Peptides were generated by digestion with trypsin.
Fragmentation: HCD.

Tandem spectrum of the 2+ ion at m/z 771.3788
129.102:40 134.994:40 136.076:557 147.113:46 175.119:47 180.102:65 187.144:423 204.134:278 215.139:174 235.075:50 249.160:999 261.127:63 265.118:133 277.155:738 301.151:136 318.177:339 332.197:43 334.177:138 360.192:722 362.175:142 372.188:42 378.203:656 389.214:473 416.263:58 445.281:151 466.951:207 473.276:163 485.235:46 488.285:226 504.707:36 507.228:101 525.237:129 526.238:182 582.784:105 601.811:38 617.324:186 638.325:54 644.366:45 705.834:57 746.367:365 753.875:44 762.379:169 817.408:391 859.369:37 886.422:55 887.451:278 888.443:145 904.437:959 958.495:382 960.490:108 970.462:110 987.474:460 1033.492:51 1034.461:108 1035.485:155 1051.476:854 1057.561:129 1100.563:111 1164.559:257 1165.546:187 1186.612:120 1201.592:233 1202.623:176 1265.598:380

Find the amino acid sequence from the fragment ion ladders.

The neutral mass is 1540.743 Da for the 2+ precursor at m/z 771.3788.

For the y series, read from the C-terminus and start from water plus a proton (19.018):
y1 147.113: +128.095 = K
y2 204.134: +57.021 = G
y3 318.177: +114.043 = N
y4 389.214: +71.037 = A
y5 488.285: +99.071 = V
y6 617.324: +129.039 = E
y7 746.367: +129.043 = E
y8 817.408: +71.041 = A
y9 904.437: +87.029 = S
y10 1051.476: +147.039 = M(+15.99)
y11 1164.559: +113.083 = L/I
y12 1265.598: +101.039 = T
From the end of the y ladder to the whole peptide (MH+): 276.15 = a gap that may be L/I + Y (this step gives no order)

From the N-terminus, the b series, with one proton (1.007) as its origin:
b2 277.155: +276.148 = a gap that may be L/I + Y (this step gives no order)
b3 378.203: +101.048 = T
b5 638.325: +260.122 = a gap that may be L/I + M(+15.99), or P + Y (this step gives no order)

The steps fix [gap 276.148]TLM(ox)SAEEVANGK, where a mass stands for residues that they leave open. Any L could be I.

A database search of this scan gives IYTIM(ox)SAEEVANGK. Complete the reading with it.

Gap 276.148 -> IY (276.147)
The peptide's calculated mass is 1540.744 Da.

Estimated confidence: 99%
Identified fragments: y(1) +K (147.113), y(2) +G (204.134), y(3) +N (318.177), y(4) +A (389.214), y(5) +V (488.285), y(6) +E (617.324), y(7) +E (746.367), y(8) +A (817.408), y(9) +S (904.437), y(10) +M(ox) (1051.476), y(10)^2+ (526.238), y(11) +I (1164.559), y(11)^2+ (582.784), y(12) +T (1265.598), b(2) +IY (277.155), b(3) +T (378.203), b(5) +IM(ox) (638.325), y(1)-18 (129.102), y(3)-17 (301.151), y(4)-17 (372.188), y(9)-18 (886.422), y(10)-64 (987.474), y(11)-64 (1100.563), y(13)-18^2+ (705.834), b(3)-18 (360.192), b(4)-18 (473.276), a(2) (249.160), p-18^2+ (762.379), int(TI-28) (187.144), int(TI) (215.139), int(M(ox)S) (235.075), int(IM(ox)) (261.127), int(YT) (265.118), int(TIM(ox)) (362.175), int(YTIM(ox)) (525.237), immonium Y (136.076)